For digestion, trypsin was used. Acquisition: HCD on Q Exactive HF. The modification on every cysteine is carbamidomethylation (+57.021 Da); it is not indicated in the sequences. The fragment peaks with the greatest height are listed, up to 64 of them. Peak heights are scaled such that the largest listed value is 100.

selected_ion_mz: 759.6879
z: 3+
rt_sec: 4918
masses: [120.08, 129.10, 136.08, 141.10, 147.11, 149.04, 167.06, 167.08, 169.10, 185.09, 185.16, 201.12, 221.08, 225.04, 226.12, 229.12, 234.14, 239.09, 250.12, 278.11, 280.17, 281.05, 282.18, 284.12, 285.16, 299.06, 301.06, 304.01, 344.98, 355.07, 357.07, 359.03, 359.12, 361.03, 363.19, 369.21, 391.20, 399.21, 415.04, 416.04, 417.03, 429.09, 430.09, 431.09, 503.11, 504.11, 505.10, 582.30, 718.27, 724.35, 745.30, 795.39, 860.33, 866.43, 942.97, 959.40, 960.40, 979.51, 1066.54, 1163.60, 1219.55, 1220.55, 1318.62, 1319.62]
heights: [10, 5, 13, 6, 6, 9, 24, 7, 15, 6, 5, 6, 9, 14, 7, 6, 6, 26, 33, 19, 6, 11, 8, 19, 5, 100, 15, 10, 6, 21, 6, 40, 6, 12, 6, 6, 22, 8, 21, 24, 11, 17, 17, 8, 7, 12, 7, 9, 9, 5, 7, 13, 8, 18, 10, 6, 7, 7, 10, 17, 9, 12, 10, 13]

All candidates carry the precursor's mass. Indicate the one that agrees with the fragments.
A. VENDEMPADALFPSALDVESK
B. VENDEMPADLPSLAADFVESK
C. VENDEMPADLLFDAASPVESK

It is B, VENDEMPADLPSLAADFVESK. b and y ions matched to peaks: 5 for A, 12 for B and 7 for C.

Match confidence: 99%
Ions assigned: 147.11 y1, 234.14 y2, 363.19 y3, 724.35 y6, 795.39 y7, 866.43 y8, 979.51 y9, 1066.54 y10, 1163.60 y11, 582.30 y11++, 229.12 b2, 718.27 b6, 129.10 y1-H2O, 201.12 a2, 120.08 immonium F